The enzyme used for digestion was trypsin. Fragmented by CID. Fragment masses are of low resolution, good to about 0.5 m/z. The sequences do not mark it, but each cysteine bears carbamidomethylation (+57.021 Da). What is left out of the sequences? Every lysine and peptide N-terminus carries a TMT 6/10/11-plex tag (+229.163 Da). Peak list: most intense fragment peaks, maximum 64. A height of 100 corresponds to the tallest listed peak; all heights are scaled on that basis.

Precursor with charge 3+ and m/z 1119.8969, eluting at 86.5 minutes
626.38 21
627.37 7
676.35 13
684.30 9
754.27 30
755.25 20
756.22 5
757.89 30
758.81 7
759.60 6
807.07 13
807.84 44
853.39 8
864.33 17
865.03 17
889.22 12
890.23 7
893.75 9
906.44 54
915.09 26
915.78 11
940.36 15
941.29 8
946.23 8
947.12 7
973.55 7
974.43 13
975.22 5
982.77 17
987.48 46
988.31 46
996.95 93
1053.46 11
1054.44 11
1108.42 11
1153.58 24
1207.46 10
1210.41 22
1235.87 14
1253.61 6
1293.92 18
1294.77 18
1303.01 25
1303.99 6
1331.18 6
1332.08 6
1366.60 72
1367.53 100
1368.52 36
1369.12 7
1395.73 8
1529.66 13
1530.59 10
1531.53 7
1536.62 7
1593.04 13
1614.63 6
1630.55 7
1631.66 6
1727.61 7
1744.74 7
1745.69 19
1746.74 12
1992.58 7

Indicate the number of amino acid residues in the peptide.
Residue count: 29.

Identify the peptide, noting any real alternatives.
MDHFEGPPPNYVNTYPTDLSVGAGPAILR
Certainty: 0.99
Other possibilities: -

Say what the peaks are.
y(6) at 626.38 | y(6) iso1 at 627.37 | b(10)^2+ at 676.35 | y(14)^2+ at 684.30 | y(8) at 754.27 | b(11)^2+ at 757.89 | b(12)^2+ at 807.84 | y(9) at 853.39 | b(5) at 889.22 | b(5) iso1 at 890.23 | b(14)^2+ at 915.09 | y(10) at 940.36 | y(10) iso1 at 941.29 | b(6) at 946.23 | b(15)-H2O^2+ at 987.48 | b(15)^2+ at 996.95 | y(11) at 1053.46 | b(21)-NH3^2+ or b(21)-H2O^2+ at 1293.92 | b(21)^2+ at 1303.01 | b(22)^2+ at 1331.18 | y(14) or b(23)^2+ at 1366.60 | y(15) at 1529.66 | y(15) iso1 at 1530.59 | y(16) at 1630.55 | y(16) iso1 at 1631.66 | b(13) at 1727.61 | y(17) at 1744.74

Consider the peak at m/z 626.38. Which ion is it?
m/z: 626.38 | Ion: y(6) | Description: the last 6 residues (GPAILR), charge 1+

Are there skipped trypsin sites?
Zero missed sites.